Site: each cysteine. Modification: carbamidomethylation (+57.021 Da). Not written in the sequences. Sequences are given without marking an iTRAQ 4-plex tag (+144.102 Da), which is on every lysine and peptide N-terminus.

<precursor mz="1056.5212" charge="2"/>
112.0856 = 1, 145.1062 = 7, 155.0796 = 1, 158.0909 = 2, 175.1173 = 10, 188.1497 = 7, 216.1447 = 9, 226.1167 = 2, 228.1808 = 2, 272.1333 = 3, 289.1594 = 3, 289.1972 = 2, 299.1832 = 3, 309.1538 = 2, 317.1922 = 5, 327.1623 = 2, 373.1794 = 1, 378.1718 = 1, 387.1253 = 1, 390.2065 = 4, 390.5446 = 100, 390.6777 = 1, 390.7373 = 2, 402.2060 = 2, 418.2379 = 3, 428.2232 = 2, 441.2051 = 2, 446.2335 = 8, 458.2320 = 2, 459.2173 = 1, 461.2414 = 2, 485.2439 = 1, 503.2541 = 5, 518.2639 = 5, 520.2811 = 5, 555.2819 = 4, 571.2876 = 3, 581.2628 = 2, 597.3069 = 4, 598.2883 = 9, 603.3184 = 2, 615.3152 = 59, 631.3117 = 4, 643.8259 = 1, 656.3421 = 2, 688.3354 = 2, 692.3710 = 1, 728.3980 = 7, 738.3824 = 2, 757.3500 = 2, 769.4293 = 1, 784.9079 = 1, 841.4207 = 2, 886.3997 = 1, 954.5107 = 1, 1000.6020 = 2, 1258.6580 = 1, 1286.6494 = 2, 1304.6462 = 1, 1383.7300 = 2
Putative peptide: ATEGQGS[Phospho]EQKIPGATNR
Match probability: 99%
Next best: none in contention
Chemical formula: C78[13C]6H143N26[15N]2O33P
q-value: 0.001
From protein: Antithrombin-III (SERPINC1, P41361)
Position in protein: 63-79
Precursor neutral mass: 2111.028 Da
Order taken from the database: S7-Q9
Peak assignments: imm. R-NH3 112.0856; whole tag 145.1062; internal-PG 155.0796; y1-NH3 158.0909; y1 175.1173; a1 188.1497; b1 216.1447; internal-PGA 226.1167; y2-NH3 272.1333; y2 289.1594; a2 289.1972; b2-H2O 299.1832; b2 317.1922; internal-PGAT 327.1623; y3-NH3 373.1794; y3 390.2065; a3 418.2379; b3-H2O 428.2232; internal-PGATN 441.2051; b3 446.2335; y4 461.2414; b4-H2O 485.2439; b4 503.2541; y5 518.2639; y6-H2O 597.3069; y6-NH3 598.2883; a5 603.3184; y6 615.3152; b5 631.3117; b10-H3PO4++ 643.8259; b6 688.3354; y12-H3PO4++ 692.3710; y7 728.3980; b7-H3PO4 757.3500; y14-H3PO4++ 784.9079; b8-H3PO4 886.3997; y8 1000.6020; b10-H3PO4 1286.6494; y12-H3PO4 1383.7300

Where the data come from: The sample was prepared from Homo sapiens. Quantitative phosphoproteomics comparing a metastatic clone of the colorectal cancer cell line HCT116 with its non-metastatic parent clone. Experimental condition: strain: HCT116; material: cells; extract: IMAC phosphopeptide enrichment; itraq mix: metastatic clone (116, 117) and non-metastatic parent clone (114, 115). Peptides were generated by digestion with trypsin. The instrument in this experiment was LTQ Orbitrap Velos.